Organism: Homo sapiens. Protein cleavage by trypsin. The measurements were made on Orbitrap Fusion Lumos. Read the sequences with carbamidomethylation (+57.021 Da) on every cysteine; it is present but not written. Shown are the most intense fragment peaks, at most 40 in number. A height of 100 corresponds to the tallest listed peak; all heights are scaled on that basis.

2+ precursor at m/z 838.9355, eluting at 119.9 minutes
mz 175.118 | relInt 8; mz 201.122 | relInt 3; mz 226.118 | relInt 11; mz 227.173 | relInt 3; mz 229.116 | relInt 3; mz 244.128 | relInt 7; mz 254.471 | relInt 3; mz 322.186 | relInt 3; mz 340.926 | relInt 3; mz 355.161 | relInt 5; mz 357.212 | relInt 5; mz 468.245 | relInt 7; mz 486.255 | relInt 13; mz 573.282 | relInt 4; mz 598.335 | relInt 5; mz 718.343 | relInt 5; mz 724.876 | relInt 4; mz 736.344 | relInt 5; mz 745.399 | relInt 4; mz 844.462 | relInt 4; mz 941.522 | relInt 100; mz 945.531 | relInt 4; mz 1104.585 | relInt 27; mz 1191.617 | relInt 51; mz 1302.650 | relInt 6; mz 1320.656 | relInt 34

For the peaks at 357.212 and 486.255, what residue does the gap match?
The two peaks differ by 129.043; this matches glutamate (E), residue mass 129.043.

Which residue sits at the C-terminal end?
R, that is, arginine.

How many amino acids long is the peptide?
The peptide is 13 residues long.

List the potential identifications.
LDKESYPVFYLFR (confidence 99%)

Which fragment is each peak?
y1 at 175.118 | a2 at 201.122 | b2 at 229.116 | int. DK at 244.128 | y2 at 322.186 | b3 at 357.212 | b4-H2O at 468.245 | b4 at 486.255 | b5 at 573.282 | y4 at 598.335 | b6-H2O at 718.343 | y11++ at 724.876 | b6 at 736.344 | y5 at 745.399 | y6 at 844.462 | y7 at 941.522 | y8 at 1104.585 | y9 at 1191.617 | y10-H2O at 1302.650 | y10 at 1320.656